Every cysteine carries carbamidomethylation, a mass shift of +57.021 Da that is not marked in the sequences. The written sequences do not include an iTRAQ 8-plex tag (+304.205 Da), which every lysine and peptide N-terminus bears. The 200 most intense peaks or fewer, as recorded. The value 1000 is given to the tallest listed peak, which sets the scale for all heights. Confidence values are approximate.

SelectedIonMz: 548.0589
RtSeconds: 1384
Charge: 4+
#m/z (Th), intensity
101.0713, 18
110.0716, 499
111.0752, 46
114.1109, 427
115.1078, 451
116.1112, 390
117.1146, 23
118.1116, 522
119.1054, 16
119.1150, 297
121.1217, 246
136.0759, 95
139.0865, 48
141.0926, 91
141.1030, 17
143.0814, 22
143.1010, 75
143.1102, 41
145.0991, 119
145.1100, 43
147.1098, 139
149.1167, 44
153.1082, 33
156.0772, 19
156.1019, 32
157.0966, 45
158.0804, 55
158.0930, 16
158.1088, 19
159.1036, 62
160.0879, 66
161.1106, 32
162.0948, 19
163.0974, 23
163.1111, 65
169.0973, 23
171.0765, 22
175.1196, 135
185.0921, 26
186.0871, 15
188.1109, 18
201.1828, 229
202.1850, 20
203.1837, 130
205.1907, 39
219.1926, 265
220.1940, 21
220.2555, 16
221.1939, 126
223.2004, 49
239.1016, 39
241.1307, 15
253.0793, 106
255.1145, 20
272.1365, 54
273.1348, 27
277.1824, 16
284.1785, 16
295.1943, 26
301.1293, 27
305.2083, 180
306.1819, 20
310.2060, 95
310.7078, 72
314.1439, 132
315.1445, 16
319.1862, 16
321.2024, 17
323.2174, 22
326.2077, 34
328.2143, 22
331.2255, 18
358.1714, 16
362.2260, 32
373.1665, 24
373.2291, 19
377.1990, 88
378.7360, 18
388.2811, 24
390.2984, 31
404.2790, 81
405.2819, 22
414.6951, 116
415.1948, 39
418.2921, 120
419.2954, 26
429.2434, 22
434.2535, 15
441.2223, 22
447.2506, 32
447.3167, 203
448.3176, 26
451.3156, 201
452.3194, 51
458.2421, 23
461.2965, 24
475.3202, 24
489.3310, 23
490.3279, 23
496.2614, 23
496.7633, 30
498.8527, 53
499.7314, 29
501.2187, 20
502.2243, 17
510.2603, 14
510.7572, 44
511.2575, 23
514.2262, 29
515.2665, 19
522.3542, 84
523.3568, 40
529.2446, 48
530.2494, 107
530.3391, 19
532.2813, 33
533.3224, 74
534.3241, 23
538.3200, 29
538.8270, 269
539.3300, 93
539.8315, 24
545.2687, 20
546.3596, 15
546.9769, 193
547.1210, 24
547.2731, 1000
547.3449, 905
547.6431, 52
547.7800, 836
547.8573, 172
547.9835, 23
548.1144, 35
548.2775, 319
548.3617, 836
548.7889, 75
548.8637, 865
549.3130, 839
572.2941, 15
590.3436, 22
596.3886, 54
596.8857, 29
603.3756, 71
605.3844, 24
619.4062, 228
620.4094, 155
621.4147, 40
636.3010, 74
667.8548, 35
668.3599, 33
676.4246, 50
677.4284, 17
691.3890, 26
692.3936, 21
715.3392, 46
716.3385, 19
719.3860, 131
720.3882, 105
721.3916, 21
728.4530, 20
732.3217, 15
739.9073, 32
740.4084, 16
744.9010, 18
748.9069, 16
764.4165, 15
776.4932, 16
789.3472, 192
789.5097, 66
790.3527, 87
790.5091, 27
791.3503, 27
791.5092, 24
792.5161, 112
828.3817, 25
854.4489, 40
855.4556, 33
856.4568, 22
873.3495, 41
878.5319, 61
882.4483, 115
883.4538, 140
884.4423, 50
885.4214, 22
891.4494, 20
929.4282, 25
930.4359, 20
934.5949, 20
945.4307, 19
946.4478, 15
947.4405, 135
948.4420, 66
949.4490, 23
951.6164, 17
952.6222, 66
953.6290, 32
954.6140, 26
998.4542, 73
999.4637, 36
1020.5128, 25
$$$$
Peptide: IGQVGKP[Oxidation]GP[Oxidation]P[Oxidation]GPSGER [35%]; anything else [65%]
Assigned peaks: y(1) at 175.12, y(5) at 545.27, y(5) 2+ at 273.13, y(7) at 715.34, y(7) 2+ at 358.17, y(8) at 828.38, y(8) 2+ at 414.70, y(9) at 885.42, y(10) at 998.45, y(10) 2+ at 499.73, b(1) at 418.29, b(2) at 475.32, b(3) at 603.38, b(6) 2+ at 596.39, y(1)-NH3 at 158.09, a(1) at 390.30, a(2) at 447.32, Q immonium at 101.07, reporter ion at 114.11, reporter ion at 115.11, reporter ion at 116.11, reporter ion at 117.11, reporter ion at 118.11, reporter ion at 119.11, reporter ion at 119.12, reporter ion at 121.12, y(8) 2+ isotope at 415.19, b(1) isotope at 419.30, a(2) isotope at 448.32, b(6) 2+ isotope at 596.89, y(7) isotope at 716.34, y(10) isotope at 999.46

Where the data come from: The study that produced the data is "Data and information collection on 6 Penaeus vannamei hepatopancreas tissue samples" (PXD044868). Material from Penaeus vannamei was analysed. Experimental condition: material: hepatopancreas; treatment: white spot syndrome virus infection; time: 12 h post infection. Protease used: trypsin. The measurements were made on Q Exactive HF.